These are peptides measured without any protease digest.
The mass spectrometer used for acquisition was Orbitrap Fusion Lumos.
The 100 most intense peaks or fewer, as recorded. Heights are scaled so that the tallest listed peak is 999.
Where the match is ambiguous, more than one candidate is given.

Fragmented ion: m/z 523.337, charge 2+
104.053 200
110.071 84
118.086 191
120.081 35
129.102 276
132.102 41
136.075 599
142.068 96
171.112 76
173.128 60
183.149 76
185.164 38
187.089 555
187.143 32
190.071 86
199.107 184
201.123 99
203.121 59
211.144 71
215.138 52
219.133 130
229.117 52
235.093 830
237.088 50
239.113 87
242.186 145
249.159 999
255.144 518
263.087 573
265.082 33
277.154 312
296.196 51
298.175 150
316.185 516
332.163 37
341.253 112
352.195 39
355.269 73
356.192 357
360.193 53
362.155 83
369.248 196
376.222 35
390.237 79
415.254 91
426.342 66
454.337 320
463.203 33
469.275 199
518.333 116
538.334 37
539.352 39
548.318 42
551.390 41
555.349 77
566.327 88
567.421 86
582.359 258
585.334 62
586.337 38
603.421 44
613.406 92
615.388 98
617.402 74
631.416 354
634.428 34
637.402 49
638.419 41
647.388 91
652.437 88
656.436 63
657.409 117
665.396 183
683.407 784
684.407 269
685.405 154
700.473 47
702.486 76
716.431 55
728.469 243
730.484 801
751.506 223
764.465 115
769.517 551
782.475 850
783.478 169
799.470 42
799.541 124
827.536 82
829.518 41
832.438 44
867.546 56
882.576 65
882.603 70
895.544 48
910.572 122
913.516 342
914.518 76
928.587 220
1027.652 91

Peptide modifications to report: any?
No.

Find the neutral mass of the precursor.
1044.659 Da, where the mass equals 2 times (m/z − 1.00728).

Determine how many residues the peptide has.
Number of residues: 9.

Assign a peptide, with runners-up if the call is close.
YILKIVPTV
Assignment confidence: firm

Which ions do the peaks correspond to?
118.086 (y1), 136.075 (immonium Y), 201.123 (y2-H2O), 219.133 (y2), 249.159 (a2), 277.154 (b2), 298.175 (y3-H2O), 316.185 (y3), 341.253 (int(KIV)), 355.269 (int(ILK)), 390.237 (b3), 415.254 (y4), 454.337 (int(LKIV)), 518.333 (b4), 603.421 (a5), 613.406 (b5-H2O), 631.416 (b5), 638.419 (y6-H2O), 656.436 (y6), 702.486 (a6), 730.484 (b6), 751.506 (y7-H2O), 769.517 (y7), 799.541 (a7), 827.536 (b7), 882.603 (y8), 910.572 (b8-H2O), 928.587 (b8)

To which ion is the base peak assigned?
The peak at m/z 249.159 is the ion a2, which here means the first 2 residues (YI), charge 1+, minus CO.

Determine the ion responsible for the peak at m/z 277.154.
m/z: 277.154 | Ion: b2 | Description: the first 2 residues (YI), charge 1+

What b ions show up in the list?
b2, b3, b4, b5, b6, b7 and b8.